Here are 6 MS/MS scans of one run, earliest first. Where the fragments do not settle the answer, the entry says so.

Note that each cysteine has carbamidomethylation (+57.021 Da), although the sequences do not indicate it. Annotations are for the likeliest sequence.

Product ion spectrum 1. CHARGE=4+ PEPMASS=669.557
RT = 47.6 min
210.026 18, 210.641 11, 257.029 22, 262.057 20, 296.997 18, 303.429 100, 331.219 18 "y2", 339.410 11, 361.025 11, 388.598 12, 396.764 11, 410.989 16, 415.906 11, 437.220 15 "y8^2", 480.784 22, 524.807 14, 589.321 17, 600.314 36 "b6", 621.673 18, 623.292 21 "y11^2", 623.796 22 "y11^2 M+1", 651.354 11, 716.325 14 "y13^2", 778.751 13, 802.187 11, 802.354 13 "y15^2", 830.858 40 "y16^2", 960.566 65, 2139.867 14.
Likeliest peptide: NKTANAVADGAGGDADWADGNANADRR via the M+2 peak
Match probability: 90%
Mods: none
Monoisotopic mass: 2672.1923 Da
Precursor neutral mass: 2674.199 Da (M+2 peak)

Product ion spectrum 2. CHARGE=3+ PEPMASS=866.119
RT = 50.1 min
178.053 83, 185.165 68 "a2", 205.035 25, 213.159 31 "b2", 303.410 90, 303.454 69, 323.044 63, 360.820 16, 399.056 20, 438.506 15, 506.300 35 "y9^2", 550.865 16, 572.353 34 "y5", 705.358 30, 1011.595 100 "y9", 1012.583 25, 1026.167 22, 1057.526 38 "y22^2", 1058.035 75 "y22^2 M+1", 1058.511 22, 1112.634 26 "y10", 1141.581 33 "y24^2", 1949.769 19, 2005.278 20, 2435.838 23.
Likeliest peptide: VITPAPETSGSGGSGNATPTLQPTKAR via the M+1 peak
Match probability: 60%
Precursor neutral mass: 2595.335 Da (M+1 peak)

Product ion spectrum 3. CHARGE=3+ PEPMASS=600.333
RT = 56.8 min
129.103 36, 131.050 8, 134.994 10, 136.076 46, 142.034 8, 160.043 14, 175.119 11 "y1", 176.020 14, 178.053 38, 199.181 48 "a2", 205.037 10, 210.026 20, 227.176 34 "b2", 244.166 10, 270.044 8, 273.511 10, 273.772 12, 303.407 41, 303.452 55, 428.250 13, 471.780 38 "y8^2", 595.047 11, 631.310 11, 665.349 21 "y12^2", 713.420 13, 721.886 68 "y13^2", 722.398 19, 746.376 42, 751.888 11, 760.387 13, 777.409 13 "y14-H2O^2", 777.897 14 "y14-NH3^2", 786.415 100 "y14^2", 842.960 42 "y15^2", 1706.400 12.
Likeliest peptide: ILELNASDERGINVVR via the M+1 peak
Match probability: 90%
Mods: none
Monoisotopic mass: 1796.9745 Da
Precursor neutral mass: 1797.977 Da (M+1 peak)

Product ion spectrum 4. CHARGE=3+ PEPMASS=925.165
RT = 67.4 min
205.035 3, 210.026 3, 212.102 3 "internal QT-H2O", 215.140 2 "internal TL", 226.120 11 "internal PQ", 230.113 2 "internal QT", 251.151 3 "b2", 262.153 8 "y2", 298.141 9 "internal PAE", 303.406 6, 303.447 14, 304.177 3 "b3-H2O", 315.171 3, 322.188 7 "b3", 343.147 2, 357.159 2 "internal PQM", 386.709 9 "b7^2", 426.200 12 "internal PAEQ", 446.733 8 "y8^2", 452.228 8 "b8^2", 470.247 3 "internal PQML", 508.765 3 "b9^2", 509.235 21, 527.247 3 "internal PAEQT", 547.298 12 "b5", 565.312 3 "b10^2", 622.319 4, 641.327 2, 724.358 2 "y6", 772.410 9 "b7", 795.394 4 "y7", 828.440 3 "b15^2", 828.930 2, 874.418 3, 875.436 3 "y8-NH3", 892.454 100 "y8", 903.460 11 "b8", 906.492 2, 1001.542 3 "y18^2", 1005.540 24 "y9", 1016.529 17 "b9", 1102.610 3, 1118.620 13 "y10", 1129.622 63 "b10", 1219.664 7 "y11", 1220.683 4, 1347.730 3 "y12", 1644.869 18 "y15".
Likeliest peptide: HIAPQPQMLIPAEQTLLPAGYIESR
Match probability: 99%
Mods: none
Monoisotopic mass: 2772.4633 Da
Precursor neutral mass: 2772.473 Da

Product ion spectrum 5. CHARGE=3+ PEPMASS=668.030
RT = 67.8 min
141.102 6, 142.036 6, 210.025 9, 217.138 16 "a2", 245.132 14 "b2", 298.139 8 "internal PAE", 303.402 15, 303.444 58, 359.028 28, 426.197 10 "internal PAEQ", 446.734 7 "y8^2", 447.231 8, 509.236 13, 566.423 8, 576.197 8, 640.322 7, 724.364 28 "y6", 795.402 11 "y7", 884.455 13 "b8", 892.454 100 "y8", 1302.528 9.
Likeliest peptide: MLIPAEQTLLPAGYIESR
Match probability: 90%
Mods: none
Monoisotopic mass: 2001.0605 Da
Precursor neutral mass: 2001.068 Da

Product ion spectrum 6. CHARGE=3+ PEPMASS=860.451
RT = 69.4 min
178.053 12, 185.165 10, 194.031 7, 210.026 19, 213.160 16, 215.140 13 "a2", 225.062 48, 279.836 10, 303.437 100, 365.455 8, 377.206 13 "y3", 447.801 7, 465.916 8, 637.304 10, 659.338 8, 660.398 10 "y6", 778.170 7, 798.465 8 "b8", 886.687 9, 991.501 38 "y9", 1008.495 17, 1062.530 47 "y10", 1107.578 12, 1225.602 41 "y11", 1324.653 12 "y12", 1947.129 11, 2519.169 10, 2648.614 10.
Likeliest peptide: EISKLGVAWQAAVYASEDGLLTEK via the M+1 peak
Match probability: 85%
Could also be: EISKLGVAWQ(+0.98)AAVYASEDGLLTEK, 5%
The 1 Da shift has two readings: isotope or deamidation.
Mods: none
Monoisotopic mass: 2577.3326 Da
Precursor neutral mass: 2578.331 Da (M+1 peak)

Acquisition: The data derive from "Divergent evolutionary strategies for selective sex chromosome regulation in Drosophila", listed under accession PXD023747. Material from Drosophila virilis was analysed. Recorded for this sample: treatment: FLAG pull-down of MSL2vir-FLAG; extract: anti-FLAG affinity purification, on-bead tryptic digest. The digesting enzyme was trypsin. The instrument was Q Exactive HF, and the fragmentation method was HCD.